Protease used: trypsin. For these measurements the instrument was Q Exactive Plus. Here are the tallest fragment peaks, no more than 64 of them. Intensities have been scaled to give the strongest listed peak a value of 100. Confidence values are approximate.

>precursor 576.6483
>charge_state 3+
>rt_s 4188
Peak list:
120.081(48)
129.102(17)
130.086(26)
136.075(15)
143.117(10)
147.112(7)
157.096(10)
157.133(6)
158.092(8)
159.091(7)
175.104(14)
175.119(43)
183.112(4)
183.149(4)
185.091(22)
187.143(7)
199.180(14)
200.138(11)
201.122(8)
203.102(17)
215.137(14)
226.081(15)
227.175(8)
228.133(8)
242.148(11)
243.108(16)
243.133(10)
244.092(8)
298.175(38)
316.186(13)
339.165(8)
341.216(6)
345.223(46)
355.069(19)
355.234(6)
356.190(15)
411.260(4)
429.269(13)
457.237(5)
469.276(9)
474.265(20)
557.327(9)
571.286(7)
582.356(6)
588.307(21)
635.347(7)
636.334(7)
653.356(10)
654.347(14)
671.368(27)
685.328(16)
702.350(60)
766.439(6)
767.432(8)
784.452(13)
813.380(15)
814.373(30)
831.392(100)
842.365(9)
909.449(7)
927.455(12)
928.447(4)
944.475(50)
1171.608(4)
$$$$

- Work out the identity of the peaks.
  175.119 -> y1 | 345.223 -> y3 | 474.265 -> y4 | 588.307 -> y5 | 702.350 -> y6 | 831.392 -> y7 | 944.475 -> y8 | 1171.608 -> y10 | 203.102 -> b2 | 316.186 -> b3 | 429.269 -> b4 | 557.327 -> b5 | 671.368 -> b6 | 784.452 -> b7 | 158.092 -> y1-NH3 | 457.237 -> y4-NH3 | 571.286 -> y5-NH3 | 685.328 -> y6-NH3 | 813.380 -> y7-H2O | 814.373 -> y7-NH3 | 927.455 -> y8-NH3 | 185.091 -> b2-H2O | 298.175 -> b3-H2O | 411.260 -> b4-H2O | 653.356 -> b6-H2O | 654.347 -> b6-NH3 | 766.439 -> b7-H2O | 767.432 -> b7-NH3 | 187.143 -> internal-TL-CO | 199.180 -> internal-LL-CO | 200.138 -> internal-NL-CO | 215.137 -> internal-TL | 226.081 -> internal-EN-H2O | 227.175 -> internal-LL | 228.133 -> internal-NL | 242.148 -> internal-LQ | 243.108 -> internal-QN | 243.133 -> internal-LE | 244.092 -> internal-EN | 341.216 -> internal-NLL | 355.234 -> internal-LLQ | 356.190 -> internal-LQN | 469.276 -> internal-LLQN

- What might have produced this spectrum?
  TTLLQNLLENNEGLR
Probability: 99%